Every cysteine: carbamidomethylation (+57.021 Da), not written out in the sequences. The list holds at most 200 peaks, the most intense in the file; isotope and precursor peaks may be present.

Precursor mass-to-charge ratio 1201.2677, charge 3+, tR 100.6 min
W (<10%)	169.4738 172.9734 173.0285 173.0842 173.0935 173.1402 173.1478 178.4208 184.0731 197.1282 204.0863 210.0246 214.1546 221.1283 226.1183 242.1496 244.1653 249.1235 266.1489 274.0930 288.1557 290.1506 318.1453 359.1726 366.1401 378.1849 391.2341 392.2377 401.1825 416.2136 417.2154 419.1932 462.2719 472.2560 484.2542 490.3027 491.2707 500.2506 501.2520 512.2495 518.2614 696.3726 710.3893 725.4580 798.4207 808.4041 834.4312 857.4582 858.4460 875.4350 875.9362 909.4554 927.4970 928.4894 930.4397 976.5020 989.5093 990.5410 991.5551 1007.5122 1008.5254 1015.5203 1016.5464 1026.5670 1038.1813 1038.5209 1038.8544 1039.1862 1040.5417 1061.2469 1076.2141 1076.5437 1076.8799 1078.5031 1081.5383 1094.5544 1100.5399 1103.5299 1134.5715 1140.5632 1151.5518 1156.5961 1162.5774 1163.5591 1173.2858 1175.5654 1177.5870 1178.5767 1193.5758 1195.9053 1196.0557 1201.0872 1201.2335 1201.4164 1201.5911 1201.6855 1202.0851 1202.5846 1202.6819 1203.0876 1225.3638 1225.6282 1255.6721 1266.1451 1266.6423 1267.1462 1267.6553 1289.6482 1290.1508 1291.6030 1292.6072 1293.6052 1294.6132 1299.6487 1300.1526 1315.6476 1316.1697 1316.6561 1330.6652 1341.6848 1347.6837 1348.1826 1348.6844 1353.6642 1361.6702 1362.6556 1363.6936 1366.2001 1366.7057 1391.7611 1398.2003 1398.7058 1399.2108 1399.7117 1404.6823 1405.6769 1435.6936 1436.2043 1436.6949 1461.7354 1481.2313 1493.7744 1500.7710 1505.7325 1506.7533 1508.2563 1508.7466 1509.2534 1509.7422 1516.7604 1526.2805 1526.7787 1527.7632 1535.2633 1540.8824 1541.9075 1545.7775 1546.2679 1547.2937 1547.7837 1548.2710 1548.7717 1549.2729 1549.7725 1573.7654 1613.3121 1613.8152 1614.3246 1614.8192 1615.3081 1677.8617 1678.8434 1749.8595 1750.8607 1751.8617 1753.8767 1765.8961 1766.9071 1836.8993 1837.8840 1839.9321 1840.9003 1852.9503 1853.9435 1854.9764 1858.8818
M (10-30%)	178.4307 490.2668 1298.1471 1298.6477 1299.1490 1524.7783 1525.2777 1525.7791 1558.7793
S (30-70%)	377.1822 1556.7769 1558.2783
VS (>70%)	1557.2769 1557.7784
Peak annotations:
ion	m/z
y2 +PK	244.1653
y3 +F	391.2341
y4 +V	490.3027
y6 +GY	710.3893
y7 +F	857.4582
y8 +A	928.4894
y9 +S	1015.5203
y10 +M(ox)	1162.5774
y11 +E	1291.6030
y12 +I	1404.6823
y13 +T	1505.7325
y15 +PF	1749.8595
y15++	875.4350
y16 +S	1836.8993
y23++	1298.1471
y24++ +V	1347.6837
y25++ +T	1398.2003
y27++ +GY	1508.2563
y28++ +P	1556.7769
y29++ +I	1613.3121
y31++ +FQ	1750.8607
b2 +TF	249.1235
b3 +Q	377.1822
b4 +I	490.2668
b9	1007.5122
b16	1765.8961
b17 +S	1852.9503
y23-CH4SO++	1266.1451
y23-NH3++	1289.6482
y25-CH4SO++	1366.2001
y28-CH4SO++	1524.7783
b3-H2O	359.1726
b4-H2O	472.2560
b9-H2O	989.5093
a2	221.1283
a4	462.2719
int(PGY)	318.1453
int(PGYT)	419.1932
int(PGYTV)	518.2614
b3 iso1	378.1849
y3 iso1	392.2377
b4 iso1	491.2707
y15++ iso1	875.9362
y23-CH4SO++ iso1	1266.6423
y23-CH4SO++ iso2	1267.1462
y23-CH4SO++ iso3	1267.6553
y23-NH3++ iso1	1290.1508
y11 iso1	1292.6072
y11 iso2	1293.6052
y11 iso3	1294.6132
y23++ iso1	1298.6477
y23++ iso2	1299.1490
y23++ iso3	1299.6487
y24++ iso1	1348.1826
y24++ iso2	1348.6844
y25-CH4SO++ iso1	1366.7057
y25++ iso1	1398.7058
y25++ iso2	1399.2108
y25++ iso3	1399.7117
y12 iso1	1405.6769
y27++ iso1	1508.7466
y27++ iso2	1509.2534
y27++ iso3	1509.7422
y28-CH4SO++ iso1	1525.2777
y28-CH4SO++ iso2	1525.7791
y28-CH4SO++ iso3	1526.2805
y28++ iso1	1557.2769
y28++ iso2	1557.7784
y28++ iso3	1558.2783
y29++ iso1	1613.8152
y29++ iso2	1614.3246
y29++ iso3	1614.8192
b16 iso1	1766.9071
b17 iso1	1853.9435
Interpretation: TFQIPGYTVPVVNVEVSPFTIEM(ox)SAFGYVFPK, carrying a sodium ion in place of a proton (+21.982 Da) at an undetermined site - 0.90
Protein: Apolipoprotein B-100 (APOB, P04114) | Organism: Homo sapiens

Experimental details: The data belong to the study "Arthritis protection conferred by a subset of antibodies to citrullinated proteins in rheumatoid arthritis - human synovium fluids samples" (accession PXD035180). The sample is from Homo sapiens. Experimental condition: material: synovial fluid, immunoprecipitated; clinical group: rheumatoid arthritis. Protease for the digest: trypsin. Instrument and fragmentation method: Orbitrap Fusion Lumos, HCD.